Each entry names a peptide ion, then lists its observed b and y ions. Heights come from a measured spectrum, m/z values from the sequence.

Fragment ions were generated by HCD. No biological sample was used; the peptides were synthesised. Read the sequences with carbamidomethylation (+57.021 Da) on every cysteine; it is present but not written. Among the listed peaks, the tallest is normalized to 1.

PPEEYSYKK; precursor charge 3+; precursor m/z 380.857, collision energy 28
147.113,0.22 [y1]
195.113,0.03 [b2]
219.639,0.03 [y3(2+)]
263.155,0.09 [y4(2+)]
275.208,0.18 [y2]
324.155,0.12 [b3]
344.687,0.09 [y5(2+)]
438.271,0.18 [y3]
453.198,0.58 [b4]
497.729,0.02 [b8(2+)]
522.256,1.00 [y8(2+)]
525.303,0.35 [y4]
616.261,0.14 [b5]
688.366,0.08 [y5]
703.293,0.04 [b6]
817.409,0.18 [y6]
946.452,0.18 [y7]

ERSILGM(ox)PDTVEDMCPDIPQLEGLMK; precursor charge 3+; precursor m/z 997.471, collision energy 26
147.113,0.13 [y1]
278.153,0.05 [y2]
373.183,0.06 [b3]
448.259,0.11 [y4]
458.252,0.07 [y8(2+)]
486.267,0.10 [b4]
558.771,0.06 [b10(2+)]
577.301,0.08 [y5]
599.351,0.18 [b5]
608.306,0.04 [b11(2+)]
620.834,0.17 [y11(2+)]
656.373,0.08 [b6]
690.385,0.05 [y6]
700.849,0.06 [y12(2+)]
730.340,0.14 [b13(2+)]
795.861,0.05 [b14(2+)]
803.408,0.44 [b7]
818.444,0.04 [y7]
915.497,1.00 [y8]
981.916,0.03 [b17(2+)]
988.462,0.04 [y17(2+)]
1028.581,0.07 [y9]
1116.535,0.06 [b10]
1143.608,0.06 [y10]
1215.604,0.09 [b11]
1240.661,0.64 [y11]
1344.646,0.06 [b12]
1400.691,0.11 [y12]
1459.673,0.07 [b13]
1531.732,0.04 [y13]
1590.714,0.07 [b14]

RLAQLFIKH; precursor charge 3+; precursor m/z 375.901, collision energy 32
156.077,1.00 [y1]
171.118,0.01 [b3(2+)]
199.132,0.01 [y3(2+)]
235.148,0.04 [b4(2+)]
270.192,0.22 [b2]
272.666,0.09 [y4(2+)]
284.172,0.25 [y2]
329.208,0.01 [y5(2+)]
341.230,0.61 [b3]
393.237,0.01 [y6(2+)]
397.256,0.15 [y3]
469.288,0.74 [b4]
544.324,0.13 [y4]
582.372,0.13 [b5]
657.408,0.02 [y5]
729.441,0.02 [b6]
842.525,0.01 [b7]

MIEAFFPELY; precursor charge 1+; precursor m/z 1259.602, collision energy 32
182.081,0.11 [y1]
245.132,0.47 [b2]
295.165,0.27 [y2]
374.174,0.82 [b3]
445.212,0.80 [b4]
521.261,1.00 [y4]
592.280,0.34 [b5]
668.329,0.37 [y5]
739.348,0.09 [b6]

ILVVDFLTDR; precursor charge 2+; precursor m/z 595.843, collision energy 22
175.119,0.03 [y1]
227.175,1.00 [b2]
290.146,0.04 [y2]
326.244,0.47 [b3]
391.194,0.12 [y3]
425.312,0.13 [b4]
433.224,0.01 [y7(2+)]
482.759,0.19 [y8(2+)]
504.278,0.12 [y4]
539.301,0.07 [y9(2+)]
540.339,0.08 [b5]
651.346,0.16 [y5]
687.408,0.05 [b6]
766.373,0.50 [y6]
800.492,0.04 [b7]
865.441,0.71 [y7]
901.539,0.01 [b8]
964.510,0.97 [y8]
1016.566,0.01 [b9]
1077.594,0.07 [y9]

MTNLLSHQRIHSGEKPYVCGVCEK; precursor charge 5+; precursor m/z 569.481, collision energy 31
147.113,0.60 [y1]
233.095,0.27 [b2]
276.155,0.12 [y2]
347.138,0.08 [b3]
376.657,0.15 [y6(2+)]
426.191,0.08 [y7(2+)]
436.186,0.43 [y3]
460.222,0.06 [b4]
535.254,0.12 [y4]
556.249,0.50 [y9(2+)]
573.307,0.16 [b5]
578.302,0.11 [b15(3+)]
588.280,0.09 [y15(3+)]
592.276,0.55 [y5]
620.297,0.16 [y10(2+)]
640.314,0.13 [y16(3+)]
660.339,0.08 [b6]
683.000,0.36 [y17(3+)]
713.329,0.13 [y12(2+)]
728.686,0.44 [y18(3+)]
738.380,0.09 [b13(2+)]
751.374,0.09 [b19(3+)]
752.307,1.00 [y6]
756.845,0.22 [y13(2+)]
757.697,0.89 [y19(3+)]
795.391,0.79 [y20(3+)]
797.397,0.16 [b7]
825.374,0.15 [y14(2+)]
833.086,0.31 [y21(3+)]
851.375,0.44 [y7]
1014.438,0.18 [y8]
1111.491,0.50 [y9]

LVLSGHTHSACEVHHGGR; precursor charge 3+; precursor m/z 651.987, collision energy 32
175.119,0.22 [y1]
213.160,0.55 [b2]
282.143,0.15 [y5(2+)]
289.162,0.20 [y3]
326.244,0.09 [b3]
426.221,0.39 [y4]
555.249,0.12 [y10(2+)]
563.280,0.28 [y5]
623.778,0.19 [y11(2+)]
662.348,0.14 [y6]
674.302,0.09 [y12(2+)]
771.342,0.20 [y14(2+)]
791.391,0.09 [y7]
814.858,0.77 [y15(2+)]
871.400,1.00 [y16(2+)]
920.935,0.11 [y17(2+)]
1109.490,0.16 [y10]